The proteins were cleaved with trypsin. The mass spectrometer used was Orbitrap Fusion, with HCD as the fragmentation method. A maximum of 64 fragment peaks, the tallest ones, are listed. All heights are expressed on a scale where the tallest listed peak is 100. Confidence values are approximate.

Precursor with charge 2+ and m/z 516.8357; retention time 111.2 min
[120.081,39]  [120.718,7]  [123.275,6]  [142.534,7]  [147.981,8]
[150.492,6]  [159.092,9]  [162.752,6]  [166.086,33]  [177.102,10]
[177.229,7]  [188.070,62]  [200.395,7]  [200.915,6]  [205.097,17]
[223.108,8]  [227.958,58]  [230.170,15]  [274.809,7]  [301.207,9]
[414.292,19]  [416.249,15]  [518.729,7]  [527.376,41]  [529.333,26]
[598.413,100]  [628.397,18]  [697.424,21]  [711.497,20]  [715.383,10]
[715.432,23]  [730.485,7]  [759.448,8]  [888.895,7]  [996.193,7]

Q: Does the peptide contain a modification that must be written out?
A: Yes; a TMT 6/10/11-plex tag on the N-terminus.

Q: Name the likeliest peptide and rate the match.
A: [+229.1629]-ALLAIVGF 99%

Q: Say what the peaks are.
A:
120.081: immonium F
166.086: y(1)+
205.097: y(2)-H2O+
223.108: y(2)+
230.170: intact tag
301.207: b(1)+
414.292: b(2)+
527.376: b(3)+
598.413: b(4)+
711.497: b(5)+

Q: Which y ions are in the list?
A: y1 and y2.